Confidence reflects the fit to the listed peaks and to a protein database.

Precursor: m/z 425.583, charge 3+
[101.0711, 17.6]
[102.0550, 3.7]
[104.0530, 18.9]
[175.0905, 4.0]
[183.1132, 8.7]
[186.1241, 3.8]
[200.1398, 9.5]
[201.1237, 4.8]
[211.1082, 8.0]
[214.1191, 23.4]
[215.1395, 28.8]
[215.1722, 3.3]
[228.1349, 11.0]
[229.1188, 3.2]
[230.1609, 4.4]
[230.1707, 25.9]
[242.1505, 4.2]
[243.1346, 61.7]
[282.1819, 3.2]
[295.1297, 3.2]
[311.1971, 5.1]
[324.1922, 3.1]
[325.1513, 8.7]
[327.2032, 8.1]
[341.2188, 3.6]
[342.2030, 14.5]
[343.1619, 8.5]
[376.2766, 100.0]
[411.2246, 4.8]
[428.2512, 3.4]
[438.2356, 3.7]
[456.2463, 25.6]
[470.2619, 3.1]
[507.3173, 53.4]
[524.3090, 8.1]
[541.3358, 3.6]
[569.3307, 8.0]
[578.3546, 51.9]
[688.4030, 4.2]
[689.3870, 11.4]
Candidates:
- LEVNLQAMK[TMT6plex]	99%
Mods: a TMT 6/10/11-plex tag on K9 | Chemical formula: C53[13C]4H100N13[15N]O16S | Theoretical neutral mass: 1273.7267 Da | Cleavages seen: 7 of 8 | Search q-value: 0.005 | Protein match: Myosin-9 (MYH9, P35579) | Position in protein: 1558-1566 | Observed mass: 1273.727 Da | Order taken from the database: L1-E2
Ions assigned: 101.0711 Imm-Q, 102.0550 Imm-E, 104.0530 Imm-M, 186.1241 internal-VN-CO, 200.1398 internal-NL-CO, 201.1237 internal-EV-CO, 211.1082 internal-EV-H2O, 214.1191 internal-VN, 215.1395 a2, 228.1349 internal-NL, 229.1188 internal-EV, 230.1707 cleaved tag, 242.1505 internal-LQ, 243.1346 b2, 324.1922 b3-H2O, 325.1513 internal-EVN-H2O, 327.2032 internal-VNL, 342.2030 b3, 343.1619 internal-EVN, 376.2766 y1, 428.2512 a4, 438.2356 b4-H2O, 456.2463 b4, 507.3173 y2, 541.3358 a5, 569.3307 b5, 578.3546 y3, 688.4030 y4-H2O, 689.3870 y4-NH3

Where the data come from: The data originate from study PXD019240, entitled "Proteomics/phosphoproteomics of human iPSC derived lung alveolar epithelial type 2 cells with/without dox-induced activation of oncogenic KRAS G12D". Organism of origin: Homo sapiens. Conditions of this sample: strain: iPSC line with NKX2-1 GFP and SFTPC tdTomato reporters; material: iPSC-derived alveolar epithelial type 2 cells; genotype: doxycycline-inducible KRAS G12D in AAVS1; extract: whole proteome; tmt mix: doxycycline vs vehicle. The enzyme used for digestion was trypsin. The mass spectrometer was Q Exactive HF-X. Charge deconvolution was applied to those fragments whose charge was readable.